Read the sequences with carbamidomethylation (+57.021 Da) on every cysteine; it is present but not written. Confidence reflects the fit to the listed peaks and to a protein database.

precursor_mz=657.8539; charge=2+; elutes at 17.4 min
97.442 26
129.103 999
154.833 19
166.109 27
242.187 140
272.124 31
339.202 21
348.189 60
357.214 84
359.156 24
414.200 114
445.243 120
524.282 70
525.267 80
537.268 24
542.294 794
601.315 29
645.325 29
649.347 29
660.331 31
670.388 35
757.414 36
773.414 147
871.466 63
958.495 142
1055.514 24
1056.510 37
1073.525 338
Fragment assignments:
y1-H2O	129.103
b2	242.187
b3-H2O	339.202
y3	348.189
b3	357.214
y4	445.243
y5-H2O	524.282
y5-NH3	525.267
y10++	537.268
y5	542.294
y11++	601.315
b6	645.325
parent-NH3++	649.347
y6	670.388
y7	757.414
b7	773.414
y8	871.466
y9	958.495
y10-H2O	1055.514
y10-NH3	1056.510
y10	1073.525
Proposed peptide: LKDSNSKPPSNK - very strong
Chemical formula: C55H95N17O20
Share of listed intensity explained: 92%
Cleavages seen: 9 of 11
From protein: Neurabin-1 (Ppp1r9a, H3BJD6)
Taxon: Mus musculus
Residues whose order the peaks leave open: S10-K12

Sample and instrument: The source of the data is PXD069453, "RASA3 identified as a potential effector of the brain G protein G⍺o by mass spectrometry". The sample was taken from Mus musculus. The study asks whether activated Gαo directly binds effector proteins in the brain. Gαo complexes were immunopurified from mouse brain lysates pretreated with GDP or GTPγS, with control IgG immunoprecipitations as negative controls, in triplicate, and analysed by LC-MS/MS to find proteins enriched with active Gαo. Sample details: material: whole brain lysate immunoprecipitate; treatment: anti-Gαo IP, GDP; dose: 100 µM nucleotide; extract: gel plug in-gel tryptic digest. Digest: trypsin. Spectra from Q Exactive Plus.